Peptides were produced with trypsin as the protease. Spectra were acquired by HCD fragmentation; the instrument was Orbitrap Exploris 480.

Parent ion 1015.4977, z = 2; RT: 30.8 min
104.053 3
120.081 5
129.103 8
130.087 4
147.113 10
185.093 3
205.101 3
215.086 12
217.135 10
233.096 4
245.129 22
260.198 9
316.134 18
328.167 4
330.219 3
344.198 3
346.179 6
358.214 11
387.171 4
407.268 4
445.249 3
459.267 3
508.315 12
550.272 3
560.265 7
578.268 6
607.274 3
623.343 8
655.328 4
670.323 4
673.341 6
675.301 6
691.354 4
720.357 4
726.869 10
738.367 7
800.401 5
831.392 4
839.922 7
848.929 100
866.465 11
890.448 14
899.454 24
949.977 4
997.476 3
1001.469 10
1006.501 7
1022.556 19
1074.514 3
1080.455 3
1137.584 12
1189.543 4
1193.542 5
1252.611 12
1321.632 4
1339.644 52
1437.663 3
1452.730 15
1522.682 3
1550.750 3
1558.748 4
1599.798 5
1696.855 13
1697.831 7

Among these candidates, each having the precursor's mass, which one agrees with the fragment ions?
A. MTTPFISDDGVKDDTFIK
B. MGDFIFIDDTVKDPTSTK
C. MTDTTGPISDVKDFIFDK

Answer: A

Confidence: almost certain
Peak labels:
m/z 104.053: imm. M
m/z 120.081: imm. F
m/z 129.103: y1-H2O
m/z 130.087: y1-NH3
m/z 147.113: y1
m/z 205.101: a2
m/z 215.086: b2-H2O
m/z 217.135: int PF-CO
m/z 233.096: b2
m/z 245.129: int PF
m/z 260.198: y2
m/z 316.134: b3-H2O
m/z 328.167: int TPF-H2O
m/z 346.179: int TPF
m/z 358.214: int PFI
m/z 407.268: y3
m/z 445.249: int PFIS
m/z 508.315: y4
m/z 550.272: a5
m/z 578.268: b5
m/z 623.343: y5
m/z 670.323: y12++
m/z 673.341: b6-H2O
m/z 675.301: int PFISDD
m/z 691.354: b6
m/z 720.357: y6-H2O
m/z 726.869: y13++
m/z 738.367: y6
m/z 800.401: y14++
m/z 839.922: y15-H2O++
m/z 848.929: y15++
m/z 866.465: y7
m/z 890.448: y16-H2O++
m/z 899.454: y16++
m/z 949.977: y17++
m/z 1006.501: parent-H2O++
m/z 1022.556: y9
m/z 1137.584: y10
m/z 1252.611: y11
m/z 1321.632: y12-H2O
m/z 1339.644: y12
m/z 1452.730: y13
m/z 1522.682: b14
m/z 1599.798: y14
m/z 1696.855: y15